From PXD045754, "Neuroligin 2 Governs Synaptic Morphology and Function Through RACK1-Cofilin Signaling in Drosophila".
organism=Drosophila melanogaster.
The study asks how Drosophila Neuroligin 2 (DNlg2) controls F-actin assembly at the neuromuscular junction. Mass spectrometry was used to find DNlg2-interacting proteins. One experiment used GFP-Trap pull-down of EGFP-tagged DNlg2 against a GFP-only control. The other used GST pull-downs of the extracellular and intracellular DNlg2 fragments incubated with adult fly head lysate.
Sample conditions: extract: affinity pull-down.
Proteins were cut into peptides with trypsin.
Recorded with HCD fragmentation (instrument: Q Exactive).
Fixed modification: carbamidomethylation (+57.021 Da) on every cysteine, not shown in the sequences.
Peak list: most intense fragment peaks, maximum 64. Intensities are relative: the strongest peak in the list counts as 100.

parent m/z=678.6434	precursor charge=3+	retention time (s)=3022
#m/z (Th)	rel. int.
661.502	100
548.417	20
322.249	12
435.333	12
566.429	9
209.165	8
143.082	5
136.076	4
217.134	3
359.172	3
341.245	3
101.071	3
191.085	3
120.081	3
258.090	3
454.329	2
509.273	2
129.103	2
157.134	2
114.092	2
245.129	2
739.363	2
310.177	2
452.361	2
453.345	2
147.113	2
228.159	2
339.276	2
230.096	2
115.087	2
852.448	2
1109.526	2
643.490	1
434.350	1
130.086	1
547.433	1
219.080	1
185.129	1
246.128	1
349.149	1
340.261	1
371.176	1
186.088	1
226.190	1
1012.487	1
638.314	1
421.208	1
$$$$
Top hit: SMQGYPFNPCLTEAQYK
How sure: good
Elemental formula: C90H132N22O28S2
Precursor mass error: +3.0 ppm
Explained intensity: 13%
Backbone bonds with an ion: 9 of 16
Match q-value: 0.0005
Residues the ladder does not order: S1-M2, Q3-N8, A14-Q15
Peaks accounted for: 101.071 imm Q; 120.081 imm F; 129.103 y1-H2O; 130.086 y1-NH3; 136.076 imm Y; 147.113 y1; 191.085 a2; 219.080 b2; 310.177 y2; 421.208 y3-NH3; 509.273 y4; 638.314 y5; 739.363 y6; 852.448 y7; 1012.487 y8; 1109.526 y9